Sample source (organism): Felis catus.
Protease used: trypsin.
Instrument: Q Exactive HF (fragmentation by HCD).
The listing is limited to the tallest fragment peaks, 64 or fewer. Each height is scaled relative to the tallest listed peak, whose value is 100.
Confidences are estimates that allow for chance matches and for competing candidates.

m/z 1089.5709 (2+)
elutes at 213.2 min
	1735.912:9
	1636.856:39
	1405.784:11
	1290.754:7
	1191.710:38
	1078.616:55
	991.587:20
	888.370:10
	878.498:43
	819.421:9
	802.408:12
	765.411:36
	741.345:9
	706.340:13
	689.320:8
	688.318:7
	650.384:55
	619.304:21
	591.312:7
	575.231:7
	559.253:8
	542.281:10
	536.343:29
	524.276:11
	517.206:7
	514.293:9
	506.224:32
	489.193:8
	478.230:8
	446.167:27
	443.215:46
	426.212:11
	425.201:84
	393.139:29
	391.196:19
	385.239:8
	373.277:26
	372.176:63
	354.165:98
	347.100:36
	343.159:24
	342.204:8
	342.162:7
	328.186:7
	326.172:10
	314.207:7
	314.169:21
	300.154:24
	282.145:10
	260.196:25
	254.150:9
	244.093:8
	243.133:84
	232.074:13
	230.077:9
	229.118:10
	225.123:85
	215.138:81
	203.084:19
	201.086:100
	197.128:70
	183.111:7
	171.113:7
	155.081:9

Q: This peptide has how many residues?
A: Its length is 19 residues.

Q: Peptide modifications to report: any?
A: No.

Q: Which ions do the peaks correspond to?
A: 260.196 -> y2, 373.277 -> y3, 536.343 -> y4, 650.384 -> y5, 765.411 -> y6, 878.498 -> y7, 991.587 -> y8, 1078.616 -> y9, 1191.710 -> y10, 1290.754 -> y11, 1405.784 -> y12, 1636.856 -> y14, 1735.912 -> y15, 243.133 -> b2, 372.176 -> b3, 443.215 -> b4, 542.281 -> b5, 888.370 -> b8, 225.123 -> b2-H2O, 354.165 -> b3-H2O, 425.201 -> b4-H2O, 524.276 -> b5-H2O, 215.138 -> a2, 171.113 -> internal AV, 201.086 -> internal EA, 203.084 -> internal VC, 229.118 -> internal LD, 230.077 -> internal DN, 232.074 -> internal CQ, 244.093 -> internal QD, 282.145 -> internal EAV-H2O, 300.154 -> internal EAV, 314.169 -> internal LEA, 314.207 -> internal LSL, 328.186 -> internal DVL, 342.204 -> internal LLD, 343.159 -> internal QDV, 347.100 -> internal CQD, 391.196 -> internal NYL, 393.139 -> internal DNY, 446.167 -> internal VCQD, 506.224 -> internal LDNY

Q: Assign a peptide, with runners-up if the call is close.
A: ELEAVCQDVLSLLDNYLIK
Reliability: very high, 99%
Other contenders: nothing close